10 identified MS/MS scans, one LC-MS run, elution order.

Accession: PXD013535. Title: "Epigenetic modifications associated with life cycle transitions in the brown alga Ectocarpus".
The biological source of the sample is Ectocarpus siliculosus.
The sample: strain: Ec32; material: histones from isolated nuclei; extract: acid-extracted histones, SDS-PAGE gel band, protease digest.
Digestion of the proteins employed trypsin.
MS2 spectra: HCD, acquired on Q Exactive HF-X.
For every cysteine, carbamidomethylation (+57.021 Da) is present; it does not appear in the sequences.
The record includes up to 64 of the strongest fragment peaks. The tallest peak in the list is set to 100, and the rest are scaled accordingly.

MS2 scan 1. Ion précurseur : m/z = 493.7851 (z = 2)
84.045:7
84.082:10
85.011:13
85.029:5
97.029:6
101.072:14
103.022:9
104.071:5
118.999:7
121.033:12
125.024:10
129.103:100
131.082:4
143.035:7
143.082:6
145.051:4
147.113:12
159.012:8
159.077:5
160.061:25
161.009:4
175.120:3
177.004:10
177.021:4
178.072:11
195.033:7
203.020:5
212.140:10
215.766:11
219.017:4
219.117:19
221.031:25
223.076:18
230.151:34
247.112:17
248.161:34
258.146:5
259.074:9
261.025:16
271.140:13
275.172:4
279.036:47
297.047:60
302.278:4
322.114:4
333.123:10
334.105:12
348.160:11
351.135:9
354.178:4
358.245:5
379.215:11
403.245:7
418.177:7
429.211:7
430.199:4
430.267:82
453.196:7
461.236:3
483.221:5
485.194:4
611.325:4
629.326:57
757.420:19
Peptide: TKKPAANEK (prob. 0.95)
Theoretical neutral mass: 985.5556 Da; Explained intensity: 30%; Backbone bonds with an ion: 4 of 8; Species: Ectocarpus siliculosus
Annotated peaks: 147.113 [y1]; 461.236 [y4]; 629.326 [y6]; 757.420 [y7]; 379.215 [y7++]; 230.151 [b2]; 358.245 [b3]; 129.103 [y1-H2O]; 258.146 [y2-H2O]; 212.140 [b2-H2O]; 84.045 [imm. E-H2O]; 84.082 [imm. K-NH3]

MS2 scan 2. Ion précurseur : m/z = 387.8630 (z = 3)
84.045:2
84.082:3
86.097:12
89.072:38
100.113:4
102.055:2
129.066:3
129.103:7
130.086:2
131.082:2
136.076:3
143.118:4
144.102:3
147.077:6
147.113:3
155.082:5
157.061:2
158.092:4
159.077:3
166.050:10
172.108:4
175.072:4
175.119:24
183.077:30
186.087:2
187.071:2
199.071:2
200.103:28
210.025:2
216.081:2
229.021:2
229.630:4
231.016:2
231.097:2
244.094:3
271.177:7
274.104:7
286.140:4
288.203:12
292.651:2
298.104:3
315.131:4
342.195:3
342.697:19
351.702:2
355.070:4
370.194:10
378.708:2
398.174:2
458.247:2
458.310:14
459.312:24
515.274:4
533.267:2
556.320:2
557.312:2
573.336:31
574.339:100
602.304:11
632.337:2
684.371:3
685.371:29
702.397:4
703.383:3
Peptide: LDTEAVDKDR (prob. 0.90)
Theoretical neutral mass: 1160.5673 Da; Explained intensity: 15%; Backbone bonds with an ion: 4 of 9; Species: Ectocarpus siliculosus
Annotated peaks: 175.119 [y1]; 533.267 [y4]; 632.337 [y5]; 703.383 [y6]; 158.092 [y1-NH3]; 685.371 [y6-H2O]; 84.045 [imm. E-H2O]; 84.082 [imm. K-NH3]; 86.097 [imm. L/I]; 102.055 [imm. E]

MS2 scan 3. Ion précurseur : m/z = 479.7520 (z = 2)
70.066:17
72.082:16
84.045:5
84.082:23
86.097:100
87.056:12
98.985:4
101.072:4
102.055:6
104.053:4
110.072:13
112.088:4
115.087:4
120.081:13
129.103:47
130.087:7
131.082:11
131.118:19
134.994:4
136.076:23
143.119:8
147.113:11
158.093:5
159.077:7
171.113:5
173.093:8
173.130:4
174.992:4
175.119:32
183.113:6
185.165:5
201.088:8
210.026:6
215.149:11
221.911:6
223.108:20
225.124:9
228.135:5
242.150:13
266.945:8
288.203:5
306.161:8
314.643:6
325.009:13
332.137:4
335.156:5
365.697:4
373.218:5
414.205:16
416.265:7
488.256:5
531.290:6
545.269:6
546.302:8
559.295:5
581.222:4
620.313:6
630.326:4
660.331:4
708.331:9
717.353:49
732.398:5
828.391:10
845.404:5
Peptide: IQGEDQLR (prob. 0.99)
Theoretical neutral mass: 957.4880 Da; Explained intensity: 39%; Backbone bonds with an ion: 7 of 7; Species: Ectocarpus siliculosus
Annotated peaks: 175.119 [y1]; 288.203 [y2]; 416.265 [y3]; 531.290 [y4]; 660.331 [y5]; 717.353 [y6]; 845.404 [y7]; 242.150 [b2]; 158.093 [y1-NH3]; 828.391 [y7-NH3]; 414.205 [y7-H2O++]; 225.124 [b2-NH3]; 84.045 [imm. E-H2O]; 86.097 [imm. L/I]; 101.072 [imm. Q]; 102.055 [imm. E]; 112.088 [imm. R-NH3]

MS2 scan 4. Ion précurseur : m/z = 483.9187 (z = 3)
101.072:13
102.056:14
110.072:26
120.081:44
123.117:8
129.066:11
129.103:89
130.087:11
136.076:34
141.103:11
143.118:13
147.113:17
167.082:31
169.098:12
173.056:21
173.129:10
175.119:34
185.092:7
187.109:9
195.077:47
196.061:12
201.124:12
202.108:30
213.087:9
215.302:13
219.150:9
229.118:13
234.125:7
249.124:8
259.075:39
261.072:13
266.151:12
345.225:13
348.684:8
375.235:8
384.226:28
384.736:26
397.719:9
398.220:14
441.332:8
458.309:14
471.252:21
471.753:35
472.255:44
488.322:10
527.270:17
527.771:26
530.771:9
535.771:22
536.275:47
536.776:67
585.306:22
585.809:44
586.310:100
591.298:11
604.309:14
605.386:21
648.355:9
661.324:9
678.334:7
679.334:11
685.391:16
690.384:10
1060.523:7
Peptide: KNFGCTHFIIGR (prob. 0.90)
Theoretical neutral mass: 1448.7347 Da; Explained intensity: 14%; Backbone bonds with an ion: 7 of 11; Species: Ectocarpus siliculosus
Annotated peaks: 175.119 [y1]; 345.225 [y3]; 458.309 [y4]; 605.386 [y5]; 1060.523 [y9]; 530.771 [y9++]; 604.309 [y10++]; 661.324 [y11++]; 110.072 [imm. H]; 120.081 [imm. F]

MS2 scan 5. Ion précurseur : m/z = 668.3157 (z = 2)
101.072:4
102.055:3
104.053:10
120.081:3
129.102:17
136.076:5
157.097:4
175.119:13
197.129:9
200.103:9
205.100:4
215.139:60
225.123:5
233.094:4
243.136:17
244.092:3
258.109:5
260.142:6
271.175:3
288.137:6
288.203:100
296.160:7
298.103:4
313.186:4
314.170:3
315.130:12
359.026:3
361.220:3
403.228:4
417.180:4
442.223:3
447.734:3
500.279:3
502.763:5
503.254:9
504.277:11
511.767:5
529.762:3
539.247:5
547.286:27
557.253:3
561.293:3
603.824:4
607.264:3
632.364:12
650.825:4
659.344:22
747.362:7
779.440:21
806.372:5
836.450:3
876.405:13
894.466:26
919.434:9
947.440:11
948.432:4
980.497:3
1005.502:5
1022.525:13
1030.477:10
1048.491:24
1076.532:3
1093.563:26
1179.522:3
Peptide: GVMTAEDAAESVR (prob. 0.99)
Theoretical neutral mass: 1334.6136 Da; Explained intensity: 21%; Backbone bonds with an ion: 8 of 12; Species: Ectocarpus siliculosus
Annotated peaks: 175.119 [y1]; 361.220 [y3]; 561.293 [y5]; 747.362 [y7]; 876.405 [y8]; 947.440 [y9]; 1048.491 [y10]; 1179.522 [y11]; 157.097 [b2]; 288.137 [b3]; 1030.477 [y10-H2O]; 129.102 [a2]; 260.142 [a3]; 258.109 [int(DAA)]; 102.055 [imm. E]; 104.053 [imm. M]

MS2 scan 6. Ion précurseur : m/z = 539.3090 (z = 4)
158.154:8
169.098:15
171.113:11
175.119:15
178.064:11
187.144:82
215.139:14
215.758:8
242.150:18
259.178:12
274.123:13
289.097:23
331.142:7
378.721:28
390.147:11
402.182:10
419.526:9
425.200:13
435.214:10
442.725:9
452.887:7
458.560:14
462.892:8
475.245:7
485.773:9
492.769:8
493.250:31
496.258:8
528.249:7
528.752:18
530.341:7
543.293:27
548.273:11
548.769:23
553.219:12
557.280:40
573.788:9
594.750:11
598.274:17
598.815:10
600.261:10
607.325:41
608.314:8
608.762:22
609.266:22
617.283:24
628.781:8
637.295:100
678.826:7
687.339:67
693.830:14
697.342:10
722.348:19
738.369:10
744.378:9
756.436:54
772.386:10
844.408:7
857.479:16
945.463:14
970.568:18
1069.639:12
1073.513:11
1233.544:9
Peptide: TIPATSDGKTIVLTPEQVKR (prob. 0.90)
Theoretical neutral mass: 2153.2056 Da; Explained intensity: 25%; Backbone bonds with an ion: 7 of 19; Species: Ectocarpus siliculosus
Annotated peaks: 175.119 [y1]; 530.341 [y4]; 756.436 [y6]; 378.721 [y6++]; 857.479 [y7]; 970.568 [y8]; 1069.639 [y9]; 485.773 [y18++++]; 215.139 [b2]; 543.293 [b11++]; 187.144 [a2]

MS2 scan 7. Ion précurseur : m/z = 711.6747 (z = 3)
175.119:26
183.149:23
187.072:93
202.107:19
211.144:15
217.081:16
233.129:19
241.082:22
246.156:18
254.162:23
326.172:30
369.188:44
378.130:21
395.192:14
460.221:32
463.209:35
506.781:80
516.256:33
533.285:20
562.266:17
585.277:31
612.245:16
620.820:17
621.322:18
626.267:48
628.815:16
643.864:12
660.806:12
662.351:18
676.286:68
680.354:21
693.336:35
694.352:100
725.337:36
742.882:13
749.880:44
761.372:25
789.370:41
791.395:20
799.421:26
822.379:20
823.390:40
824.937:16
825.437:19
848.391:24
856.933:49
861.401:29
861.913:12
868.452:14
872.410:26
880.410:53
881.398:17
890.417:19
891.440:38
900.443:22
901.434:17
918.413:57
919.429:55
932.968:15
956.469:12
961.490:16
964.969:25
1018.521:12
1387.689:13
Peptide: GGLFLHM(+15.99)RPGSAFPLDSEEG (prob. 0.90)
Theoretical neutral mass: 2131.9997 Da; Explained intensity: 27%; Backbone bonds with an ion: 7 of 19; Species: Ectocarpus siliculosus
Annotated peaks: 620.820 [b12++]; 1387.689 [b13]; 694.352 [b13++]; 742.882 [b14++]; 799.421 [b15++]; 856.933 [b16++]; 900.443 [b17++]; 964.969 [b18++]; 187.072 [y2-H2O]; 891.440 [b17-H2O++]; 956.469 [b18-NH3++]; 326.172 [int(PLD)]; 460.221 [int(PGSAF)]; 621.322 [b12++ isotope]

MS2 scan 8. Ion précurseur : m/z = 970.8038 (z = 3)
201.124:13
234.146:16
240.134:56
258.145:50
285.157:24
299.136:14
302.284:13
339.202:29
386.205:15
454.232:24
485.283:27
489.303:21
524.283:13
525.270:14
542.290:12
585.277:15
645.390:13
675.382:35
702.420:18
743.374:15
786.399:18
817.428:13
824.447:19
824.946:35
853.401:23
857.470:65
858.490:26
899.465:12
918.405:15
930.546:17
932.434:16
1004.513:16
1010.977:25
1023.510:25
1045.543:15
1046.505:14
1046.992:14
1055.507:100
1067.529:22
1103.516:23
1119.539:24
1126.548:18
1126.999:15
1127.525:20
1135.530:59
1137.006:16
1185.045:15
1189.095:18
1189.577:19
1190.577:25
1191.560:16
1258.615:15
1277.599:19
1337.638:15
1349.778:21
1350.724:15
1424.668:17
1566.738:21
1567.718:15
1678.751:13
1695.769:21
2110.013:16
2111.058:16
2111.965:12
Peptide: GVTVNAVCPGFIESDM(+15.99)TADLDQDAIKK (prob. 0.90)
Theoretical neutral mass: 2909.3787 Da; Explained intensity: 45%; Backbone bonds with an ion: 10 of 26; Species: Ectocarpus siliculosus
Annotated peaks: 702.420 [y6]; 817.428 [y7]; 1045.543 [y9]; 1566.738 [y14]; 1695.769 [y15]; 2110.013 [y19]; 1055.507 [y19++]; 1135.530 [y20++]; 1185.045 [y21++]; 1277.599 [y23++]; 258.145 [b3]; 542.290 [b6]; 1678.751 [y15-NH3]; 1023.510 [y19-CH4SO++]; 1046.505 [y19-H2O++]; 1046.992 [y19-NH3++]; 1103.516 [y20-CH4SO++]; 1126.999 [y20-NH3++]; 240.134 [b3-H2O]; 339.202 [b4-H2O]; 454.232 [b5-NH3]; 524.283 [b6-H2O]; 525.270 [b6-NH3]; 285.157 [int(VNA)]; 386.205 [int(TVNA)]

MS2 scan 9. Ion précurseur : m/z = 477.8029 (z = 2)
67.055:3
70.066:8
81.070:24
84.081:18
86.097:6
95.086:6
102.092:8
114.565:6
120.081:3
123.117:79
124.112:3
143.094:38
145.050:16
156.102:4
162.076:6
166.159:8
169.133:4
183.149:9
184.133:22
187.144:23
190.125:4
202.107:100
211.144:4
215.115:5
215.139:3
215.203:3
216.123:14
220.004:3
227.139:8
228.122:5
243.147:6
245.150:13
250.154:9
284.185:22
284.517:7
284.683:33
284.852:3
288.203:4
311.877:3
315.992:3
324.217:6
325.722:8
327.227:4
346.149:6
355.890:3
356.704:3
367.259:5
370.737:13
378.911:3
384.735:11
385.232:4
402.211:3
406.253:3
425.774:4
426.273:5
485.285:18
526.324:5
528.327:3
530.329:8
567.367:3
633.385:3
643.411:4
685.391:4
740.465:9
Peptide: TIPLLEIR (prob. 0.90)
Theoretical neutral mass: 953.5910 Da; Explained intensity: 11%; Backbone bonds with an ion: 4 of 7; Species: Ectocarpus siliculosus
Annotated peaks: 288.203 [y2]; 530.329 [y4]; 643.411 [y5]; 740.465 [y6]; 370.737 [y6++]; 215.139 [b2]; 187.144 [a2]; 70.066 [imm. P]; 86.097 [imm. L/I]

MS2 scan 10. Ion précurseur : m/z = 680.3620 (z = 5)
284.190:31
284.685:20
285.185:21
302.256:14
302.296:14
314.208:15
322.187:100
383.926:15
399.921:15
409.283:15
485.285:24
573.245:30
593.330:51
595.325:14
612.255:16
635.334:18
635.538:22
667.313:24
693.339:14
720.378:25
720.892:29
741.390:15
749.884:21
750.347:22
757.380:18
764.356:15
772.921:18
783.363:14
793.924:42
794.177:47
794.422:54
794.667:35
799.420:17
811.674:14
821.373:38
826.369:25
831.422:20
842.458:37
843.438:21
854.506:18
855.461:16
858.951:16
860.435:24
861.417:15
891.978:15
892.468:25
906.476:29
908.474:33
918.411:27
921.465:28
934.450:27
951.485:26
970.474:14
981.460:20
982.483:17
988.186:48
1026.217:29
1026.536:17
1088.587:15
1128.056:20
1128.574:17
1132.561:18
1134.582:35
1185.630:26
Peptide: GPAPLSLALSHVEEVDGKVIFKEWKETDFR (prob. 0.90)
Theoretical neutral mass: 3396.7718 Da; Explained intensity: 26%; Backbone bonds with an ion: 11 of 29; Species: Ectocarpus siliculosus
Annotated peaks: 322.187 [y2]; 667.313 [y5]; 981.460 [y7]; 693.339 [y10++]; 749.884 [y11++]; 799.420 [y12++]; 891.978 [y14++]; 1128.056 [y18++]; 921.465 [y23+++]; 988.186 [y25+++]; 635.334 [y27^5]; 1026.217 [b28+++]; 892.468 [b18-NH3++]; 314.208 [int(LSL)]; 635.538 [y27^5 isotope]